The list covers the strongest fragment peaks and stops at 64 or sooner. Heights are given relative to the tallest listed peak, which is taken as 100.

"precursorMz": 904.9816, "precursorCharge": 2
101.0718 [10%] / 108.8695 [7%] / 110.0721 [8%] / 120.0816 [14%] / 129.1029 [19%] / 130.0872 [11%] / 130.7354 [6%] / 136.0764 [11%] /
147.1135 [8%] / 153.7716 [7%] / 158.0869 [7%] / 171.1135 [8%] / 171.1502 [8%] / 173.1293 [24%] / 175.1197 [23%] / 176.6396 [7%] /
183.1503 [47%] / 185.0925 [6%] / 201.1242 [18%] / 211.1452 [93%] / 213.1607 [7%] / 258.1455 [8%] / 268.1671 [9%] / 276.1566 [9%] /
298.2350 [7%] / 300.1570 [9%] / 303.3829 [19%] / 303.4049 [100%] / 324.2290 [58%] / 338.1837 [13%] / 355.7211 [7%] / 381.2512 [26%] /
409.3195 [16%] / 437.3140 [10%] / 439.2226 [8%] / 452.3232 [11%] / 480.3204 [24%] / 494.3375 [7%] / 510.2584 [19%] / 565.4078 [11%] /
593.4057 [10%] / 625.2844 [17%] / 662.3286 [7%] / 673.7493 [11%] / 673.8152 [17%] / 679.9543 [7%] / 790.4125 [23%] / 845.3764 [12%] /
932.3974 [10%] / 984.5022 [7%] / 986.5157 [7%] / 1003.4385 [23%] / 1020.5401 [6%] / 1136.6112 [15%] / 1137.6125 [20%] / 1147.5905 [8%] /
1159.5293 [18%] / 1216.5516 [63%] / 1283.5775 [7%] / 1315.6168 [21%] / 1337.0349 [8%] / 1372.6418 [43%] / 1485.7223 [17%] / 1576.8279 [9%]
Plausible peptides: {"IPIIGVGGVASGYDAYEK": "very high, 99%"}
Mods: none | Elemental formula: C83H129N19O26 | Precursor mass error: +7.2 ppm | Explained intensity: 57% | Bonds covered: 14 of 17 | Species: Drosophila melanogaster | Measured neutral mass: 1807.949 Da
Ion assignments: y1-H2O (129.1029); y1-NH3 (130.0872); imm. Y (136.0764); y1 (147.1135); int(IG) (171.1135); a2 (183.1503); b2 (211.1452); y2-H2O (258.1455); y2 (276.1566); b3 (324.2290); int(PIIG) (381.2512); a4 (409.3195); b4 (437.3140); y3 (439.2226); int(PIIGV) (480.3204); b5 (494.3375); y4 (510.2584); a6 (565.4078); b6 (593.4057); y5 (625.2844); y7 (845.3764); y8 (932.3974); y9 (1003.4385); y11 (1159.5293); y12 (1216.5516); y13 (1315.6168); y14 (1372.6418); y15 (1485.7223)

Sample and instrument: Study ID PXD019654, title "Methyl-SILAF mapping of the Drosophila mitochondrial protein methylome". The sample comes from Drosophila melanogaster. Digestion was done with trypsin. Fragmentation = HCD.